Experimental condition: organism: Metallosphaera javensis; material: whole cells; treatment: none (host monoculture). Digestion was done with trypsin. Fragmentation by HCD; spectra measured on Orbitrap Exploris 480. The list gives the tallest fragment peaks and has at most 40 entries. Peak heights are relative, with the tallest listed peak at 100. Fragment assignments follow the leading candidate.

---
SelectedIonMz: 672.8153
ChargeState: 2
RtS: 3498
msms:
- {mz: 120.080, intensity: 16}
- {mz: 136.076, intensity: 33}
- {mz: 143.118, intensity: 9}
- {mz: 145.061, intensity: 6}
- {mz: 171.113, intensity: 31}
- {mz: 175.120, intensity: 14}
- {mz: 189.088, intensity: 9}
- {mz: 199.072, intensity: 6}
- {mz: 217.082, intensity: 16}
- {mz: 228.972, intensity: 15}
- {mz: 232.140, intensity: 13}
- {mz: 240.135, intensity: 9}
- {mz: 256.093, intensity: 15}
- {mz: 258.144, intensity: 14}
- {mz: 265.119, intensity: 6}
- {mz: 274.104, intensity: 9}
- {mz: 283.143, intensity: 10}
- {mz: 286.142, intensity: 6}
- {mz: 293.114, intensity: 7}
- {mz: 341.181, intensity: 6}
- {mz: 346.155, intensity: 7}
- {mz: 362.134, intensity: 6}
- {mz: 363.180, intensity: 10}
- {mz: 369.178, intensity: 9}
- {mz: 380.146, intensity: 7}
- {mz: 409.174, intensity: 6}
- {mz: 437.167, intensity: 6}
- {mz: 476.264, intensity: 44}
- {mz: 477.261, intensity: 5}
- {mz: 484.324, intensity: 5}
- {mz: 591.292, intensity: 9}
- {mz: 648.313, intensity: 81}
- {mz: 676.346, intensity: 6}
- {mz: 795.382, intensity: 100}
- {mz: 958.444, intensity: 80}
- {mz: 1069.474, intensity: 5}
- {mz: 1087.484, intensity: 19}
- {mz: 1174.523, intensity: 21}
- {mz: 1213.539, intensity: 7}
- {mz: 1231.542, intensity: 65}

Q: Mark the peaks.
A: {"120.080": "Imm-F", "136.076": "Imm-Y", "143.118": "a2", "145.061": "int. GS", "171.113": "b2", "175.120": "y1", "189.088": "int. SE-CO", "199.072": "int. SE-H2O", "217.082": "int. SE", "232.140": "y2", "240.135": "b3-H2O", "256.093": "int. GSE-H2O", "258.144": "b3", "265.119": "int. EY-CO", "274.104": "int. GSE", "286.142": "int. GDL", "293.114": "int. EY", "346.155": "y3-NH3", "362.134": "int. SEY-H2O", "363.180": "y3", "369.178": "b4-H2O", "380.146": "int. SEY", "437.167": "int. GSEY", "476.264": "y4", "591.292": "y5", "648.313": "y6", "795.382": "y7", "958.444": "y8", "1069.474": "y9-H2O", "1087.484": "y9", "1174.523": "y10", "1213.539": "y11-H2O", "1231.542": "y11"}

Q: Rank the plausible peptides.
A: IGSEYFGDLMGR
Match confidence: confident, 99%

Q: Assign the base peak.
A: Ion y7 is the peak at m/z 795.382: the last 7 residues (FGDLMGR), charge 1+.

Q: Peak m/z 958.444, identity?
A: The ion y8 accounts for m/z 958.444: the last 8 residues (YFGDLMGR), charge 1+.

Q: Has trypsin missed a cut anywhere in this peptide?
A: No, none.

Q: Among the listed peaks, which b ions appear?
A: b2 and b3.